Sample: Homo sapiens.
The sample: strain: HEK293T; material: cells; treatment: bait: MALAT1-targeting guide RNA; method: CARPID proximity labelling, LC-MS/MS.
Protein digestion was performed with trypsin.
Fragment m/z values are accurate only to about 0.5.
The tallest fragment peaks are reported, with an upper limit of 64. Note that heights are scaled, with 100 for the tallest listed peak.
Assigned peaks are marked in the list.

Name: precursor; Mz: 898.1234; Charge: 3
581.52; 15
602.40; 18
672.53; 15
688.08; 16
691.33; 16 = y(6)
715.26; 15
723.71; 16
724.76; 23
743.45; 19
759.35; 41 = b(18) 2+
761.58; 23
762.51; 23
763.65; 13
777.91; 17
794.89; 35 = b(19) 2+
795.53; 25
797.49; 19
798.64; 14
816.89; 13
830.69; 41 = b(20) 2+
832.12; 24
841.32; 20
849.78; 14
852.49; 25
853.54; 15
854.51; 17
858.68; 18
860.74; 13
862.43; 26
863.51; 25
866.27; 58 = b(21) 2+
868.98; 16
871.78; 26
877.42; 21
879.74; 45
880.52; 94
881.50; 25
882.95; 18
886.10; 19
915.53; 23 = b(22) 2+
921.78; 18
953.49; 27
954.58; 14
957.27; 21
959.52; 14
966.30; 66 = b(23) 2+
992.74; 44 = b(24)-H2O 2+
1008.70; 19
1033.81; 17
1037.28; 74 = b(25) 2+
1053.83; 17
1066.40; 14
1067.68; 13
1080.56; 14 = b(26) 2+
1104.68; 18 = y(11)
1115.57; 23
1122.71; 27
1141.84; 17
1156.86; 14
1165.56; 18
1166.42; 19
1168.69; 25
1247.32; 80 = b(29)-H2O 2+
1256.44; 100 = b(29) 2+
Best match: HLLPTSGAAATAAAAAAAAAAVTAASTSYY
Estimated probability: 90%
Elemental formula: C118H186N32O40; Calculated monoisotopic mass: 2691.3504 Da; Error: -0.8 ppm; Matched intensity: 36%; Bond coverage: 10 of 29; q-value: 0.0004; Protein's organism: Homo sapiens; Precursor neutral mass: 2691.348 Da; Residues the ladder does not order: H1-A18, T27-Y29